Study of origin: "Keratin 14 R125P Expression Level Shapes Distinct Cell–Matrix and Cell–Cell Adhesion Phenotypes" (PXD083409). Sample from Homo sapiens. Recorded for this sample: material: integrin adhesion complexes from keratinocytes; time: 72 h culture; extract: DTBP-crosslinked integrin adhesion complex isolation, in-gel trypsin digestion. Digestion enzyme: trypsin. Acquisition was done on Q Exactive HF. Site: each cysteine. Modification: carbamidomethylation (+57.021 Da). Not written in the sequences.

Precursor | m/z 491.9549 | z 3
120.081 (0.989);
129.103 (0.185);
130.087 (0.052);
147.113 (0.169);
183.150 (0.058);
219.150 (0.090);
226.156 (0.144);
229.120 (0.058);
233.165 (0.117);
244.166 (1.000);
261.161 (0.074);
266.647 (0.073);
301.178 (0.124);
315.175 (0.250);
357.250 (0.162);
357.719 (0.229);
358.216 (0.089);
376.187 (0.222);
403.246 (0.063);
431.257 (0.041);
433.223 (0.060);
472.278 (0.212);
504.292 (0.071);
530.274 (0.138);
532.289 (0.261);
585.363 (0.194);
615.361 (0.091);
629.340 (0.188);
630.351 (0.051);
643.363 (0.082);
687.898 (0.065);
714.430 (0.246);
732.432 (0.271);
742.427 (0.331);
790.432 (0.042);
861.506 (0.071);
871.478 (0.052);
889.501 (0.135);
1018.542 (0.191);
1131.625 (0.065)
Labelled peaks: 147.11 y1, 244.17 y2, 357.25 y3, 472.28 y4, 585.36 y5, 732.43 y6, 687.90 y11(2+), 403.25 b3, 532.29 b4, 266.65 b4(2+), 629.34 b5, 315.18 b5(2+), 742.43 b6, 889.50 b7, 129.10 y1-H2O, 130.09 y1-NH3, 226.16 y2-H2O, 871.48 b7-H2O, 219.15 a2, 504.29 a4, 714.43 a6, 861.51 a7, 229.12 LD internal, 233.17 LF-CO internal, 261.16 LF internal, 358.22 PLF internal, 376.19 FLD internal, 433.22 FRE internal, 530.27 FREP internal, 120.08 imm F
Likeliest peptide: VFREPLFLDLPK (99%)
Modifications: none; Chemical formula: C72H112N16O17; Calculated mass: 1472.8391 Da; Precursor mass error: +2.5 ppm; Matched intensity: 86%; Cleavages seen: 10 of 11; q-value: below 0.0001; Protein: Cathepsin L2 (CTSV, O60911); Protein positions: 105-116; Precursor neutral mass: 1472.843 Da